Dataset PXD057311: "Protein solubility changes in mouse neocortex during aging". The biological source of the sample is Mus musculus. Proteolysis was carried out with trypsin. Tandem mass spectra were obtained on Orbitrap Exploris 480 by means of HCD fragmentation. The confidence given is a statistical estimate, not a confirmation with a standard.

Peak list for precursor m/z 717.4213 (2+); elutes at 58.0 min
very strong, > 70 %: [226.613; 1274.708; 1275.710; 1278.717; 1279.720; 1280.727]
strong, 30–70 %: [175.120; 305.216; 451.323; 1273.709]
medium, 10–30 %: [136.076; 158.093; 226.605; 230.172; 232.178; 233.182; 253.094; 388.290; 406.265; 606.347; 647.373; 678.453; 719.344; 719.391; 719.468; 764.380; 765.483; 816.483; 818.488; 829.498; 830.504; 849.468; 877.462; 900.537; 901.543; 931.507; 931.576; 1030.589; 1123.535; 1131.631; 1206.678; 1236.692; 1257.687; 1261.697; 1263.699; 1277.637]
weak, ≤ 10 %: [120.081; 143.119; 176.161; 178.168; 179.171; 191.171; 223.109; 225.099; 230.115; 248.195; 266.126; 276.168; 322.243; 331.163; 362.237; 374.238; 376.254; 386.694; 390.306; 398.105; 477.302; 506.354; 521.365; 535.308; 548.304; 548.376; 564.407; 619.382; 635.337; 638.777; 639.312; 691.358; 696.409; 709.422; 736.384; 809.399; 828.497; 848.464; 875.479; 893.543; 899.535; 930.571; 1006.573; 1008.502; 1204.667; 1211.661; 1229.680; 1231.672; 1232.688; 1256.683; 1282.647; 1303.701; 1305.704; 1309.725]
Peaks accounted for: y1-NH3 at 158.093, y1 at 175.120, y2 at 276.168, cleaved tag at 305.216, b1 at 406.265, b2 at 535.308, b3 at 606.347, b5 at 816.483, y7 at 828.497, y8 at 899.535
Ranked matches:
  [+304.2071]-TEAPLLTQTR: 0.90
Modifications: a TMTpro tag on the N-terminus | Formula: C56[13C]7H109N15[15N]2O20 | Monoisotopic mass: 1432.8210 Da | Intensity explained: 12% | Bond coverage: 6 of 9 | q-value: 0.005 | Observed mass: 1432.828 Da